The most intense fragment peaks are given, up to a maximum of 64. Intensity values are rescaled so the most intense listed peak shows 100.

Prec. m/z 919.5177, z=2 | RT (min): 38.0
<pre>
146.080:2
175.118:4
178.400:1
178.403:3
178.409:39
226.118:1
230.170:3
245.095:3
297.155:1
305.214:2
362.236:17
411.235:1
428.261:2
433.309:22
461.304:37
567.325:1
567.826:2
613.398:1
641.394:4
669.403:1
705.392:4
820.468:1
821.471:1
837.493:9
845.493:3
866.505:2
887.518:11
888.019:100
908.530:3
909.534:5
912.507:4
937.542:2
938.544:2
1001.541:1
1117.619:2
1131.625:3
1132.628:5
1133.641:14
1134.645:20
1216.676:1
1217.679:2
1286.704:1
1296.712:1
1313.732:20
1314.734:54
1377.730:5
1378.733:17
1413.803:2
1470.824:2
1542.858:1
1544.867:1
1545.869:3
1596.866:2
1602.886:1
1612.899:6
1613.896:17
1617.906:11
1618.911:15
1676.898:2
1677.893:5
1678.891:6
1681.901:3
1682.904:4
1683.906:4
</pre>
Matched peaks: 175.118 (y1 +R) | 428.261 (y4 +GPV) | 669.403 (y7 +GLA) | 837.493 (y9 +PA) | 908.530 (y10 +A) | 1133.641 (y12 +PQ) | 567.325 (y12(2+)) | 1377.730 (y14 +PM(ox)) | 362.236 (b1 +(tmtpro)-G) | 461.304 (b2 +V) | 705.392 (b4 +PM(ox)) | 1001.541 (b7 +PQA) | 411.235 (y4-17) | 820.468 (y9-17) | 1216.676 (y13-64) | 1313.732 (y14-64) | 641.394 (b4-64) | 866.505 (b6-64) | 937.542 (b7-64) | 433.309 (a2) | 887.518 (precursor-64(2+)) | 226.118 (int. PAG) | 297.155 (int. PQA) | 305.214 (tag ion) | 567.826 (y12(2+) isotope) | 938.544 (b7-64 isotope) | 1134.645 (y12 isotope)
Peptide matches:
- (tmtpro)-GVPM(ox)PQAPAGLAGPVR - 98%
Chemical formula: C75[13C]7H137N21[15N]2O22S; Source protein: Small nuclear ribonucleoprotein-associated proteins B and B' (SNRPB, P14678); Residues: 117-132; Organism: Homo sapiens; Observed mass: 1837.021 Da; Peptide ends: one end was not made by the enzyme; Stretches of unproven order: P3-M4, P5-Q6, P8-A9, G10-A12, G13-V15

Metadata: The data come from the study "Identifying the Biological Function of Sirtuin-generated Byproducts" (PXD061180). This one is from Homo sapiens. The study asks whether O-acetyl-ADP-ribose, a byproduct of sirtuin deacetylation, and related metabolites bind proteins. HCT116 cell lysates were treated with water or each metabolite, heated over a temperature gradient, and the soluble proteome was quantified in one TMTpro multiplex using a proteome integral solubility (PISA) assay. The runs are basic reversed-phase fractions of that single multiplex. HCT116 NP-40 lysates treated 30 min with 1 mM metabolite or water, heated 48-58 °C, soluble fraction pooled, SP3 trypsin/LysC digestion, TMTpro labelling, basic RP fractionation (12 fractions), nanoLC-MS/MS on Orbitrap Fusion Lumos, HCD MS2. Sample conditions: strain: HCT116; material: cell lysate; extract: soluble fraction after 48-58 °C heat gradient; multiplexed treatments: water control, O-acetyl-ADP-ribose, ADP-ribose, nicotinamide, NAD, AMP (1 mM each). Cleavage enzyme: trypsin. Acquisition: HCD on Orbitrap Fusion Lumos.